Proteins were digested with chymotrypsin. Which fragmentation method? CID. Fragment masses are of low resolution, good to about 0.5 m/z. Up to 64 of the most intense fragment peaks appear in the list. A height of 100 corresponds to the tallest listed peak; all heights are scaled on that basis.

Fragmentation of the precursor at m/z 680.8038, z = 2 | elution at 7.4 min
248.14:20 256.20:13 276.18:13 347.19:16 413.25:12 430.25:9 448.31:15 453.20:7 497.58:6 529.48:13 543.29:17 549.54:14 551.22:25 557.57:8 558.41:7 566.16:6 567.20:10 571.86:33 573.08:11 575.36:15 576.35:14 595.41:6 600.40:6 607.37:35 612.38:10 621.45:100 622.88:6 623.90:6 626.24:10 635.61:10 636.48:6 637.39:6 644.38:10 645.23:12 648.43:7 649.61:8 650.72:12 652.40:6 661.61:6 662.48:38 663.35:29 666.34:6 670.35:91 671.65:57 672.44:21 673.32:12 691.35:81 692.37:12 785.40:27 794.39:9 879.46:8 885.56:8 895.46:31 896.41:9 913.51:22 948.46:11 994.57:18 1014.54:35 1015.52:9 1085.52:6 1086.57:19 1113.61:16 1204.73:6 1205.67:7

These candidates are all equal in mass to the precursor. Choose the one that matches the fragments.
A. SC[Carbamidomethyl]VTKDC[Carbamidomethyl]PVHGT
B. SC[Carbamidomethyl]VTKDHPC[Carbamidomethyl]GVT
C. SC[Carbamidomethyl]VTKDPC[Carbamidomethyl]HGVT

C
In terms of matched b and y ions, the counts are 15 for A, 17 for B and 20 for C.

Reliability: 99%
Peak annotations: 248.14 = b2, 276.18 = y3, 347.19 = b3, 413.25 = y4, 430.25 = b4-H2O, 448.31 = b4, 543.29 = b9²⁺, 557.57 = y10²⁺, 571.86 = b10²⁺, 576.35 = b5, 621.45 = b11²⁺, 637.39 = y11²⁺, 652.40 = y6-H2O, 670.35 = y6, 671.65 = parent-H2O²⁺, 691.35 = b6, 692.37 = b6 13C, 785.40 = y7, 913.51 = y8, 948.46 = b8, 1014.54 = y9, 1015.52 = y9 13C, 1085.52 = b9, 1113.61 = y10